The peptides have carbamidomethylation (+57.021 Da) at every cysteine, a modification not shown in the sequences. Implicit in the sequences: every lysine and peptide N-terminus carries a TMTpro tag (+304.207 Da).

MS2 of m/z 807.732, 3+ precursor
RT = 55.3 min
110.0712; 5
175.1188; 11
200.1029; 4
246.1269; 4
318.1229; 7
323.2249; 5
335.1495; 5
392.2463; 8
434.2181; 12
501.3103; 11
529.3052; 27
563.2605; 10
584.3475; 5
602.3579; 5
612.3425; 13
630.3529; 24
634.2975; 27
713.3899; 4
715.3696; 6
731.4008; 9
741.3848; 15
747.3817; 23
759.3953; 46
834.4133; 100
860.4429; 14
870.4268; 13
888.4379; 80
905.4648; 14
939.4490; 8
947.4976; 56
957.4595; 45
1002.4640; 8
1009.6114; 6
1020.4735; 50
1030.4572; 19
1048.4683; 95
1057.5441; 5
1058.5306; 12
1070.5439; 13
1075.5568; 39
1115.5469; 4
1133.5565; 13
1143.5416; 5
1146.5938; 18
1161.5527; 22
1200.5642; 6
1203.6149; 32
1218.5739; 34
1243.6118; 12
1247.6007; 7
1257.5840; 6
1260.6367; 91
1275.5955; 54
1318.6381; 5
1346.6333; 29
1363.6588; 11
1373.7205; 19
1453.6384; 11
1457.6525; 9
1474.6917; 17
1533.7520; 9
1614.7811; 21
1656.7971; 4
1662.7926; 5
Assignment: SHTEECLGGAQISLAEVCR
Assignment confidence: very strong
Modifications: only the fixed ones
Molecular formula: C93[13C]7H166N28[15N]2O35S2
Theoretical neutral mass: 2420.1749 Da
Bonds covered: 18 of 18
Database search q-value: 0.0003
Precursor neutral mass: 2420.174 Da
Order not shown by the fragments: none
Peak assignments: immonium H at 110.07; y1 at 175.12; internal AQ at 200.10; y2-NH3 at 318.12; y2 at 335.15; b1 at 392.25; y3 at 434.22; a2 at 501.31; b2 at 529.31; y4 at 563.26; a3 at 602.36; b3-H2O at 612.34; b3 at 630.35; y5 at 634.30; a4 at 731.40; b4-H2O at 741.38; y6 at 747.38; b4 at 759.40; y7 at 834.41; a5 at 860.44; b5-H2O at 870.43; b5 at 888.44; y8 at 947.50; a6 at 1020.47; b6-H2O at 1030.46; b6 at 1048.47; y9-H2O at 1057.54; y9-NH3 at 1058.53; y9 at 1075.56; a7 at 1133.56; b7-H2O at 1143.54; y10 at 1146.59; b7 at 1161.55; b8-H2O at 1200.56; y11 at 1203.61; b8 at 1218.57; y12-NH3 at 1243.61; a9 at 1247.60; b9-H2O at 1257.58; y12 at 1260.64; b9 at 1275.60; a10 at 1318.64; b10 at 1346.63; y13 at 1373.72; b11-NH3 at 1457.65; b11 at 1474.69; y14 at 1533.75; b13-H2O at 1656.80; y15 at 1662.79

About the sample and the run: This one is from Rattus norvegicus. Proteolytic enzyme: trypsin. For these measurements the instrument was Q Exactive HF.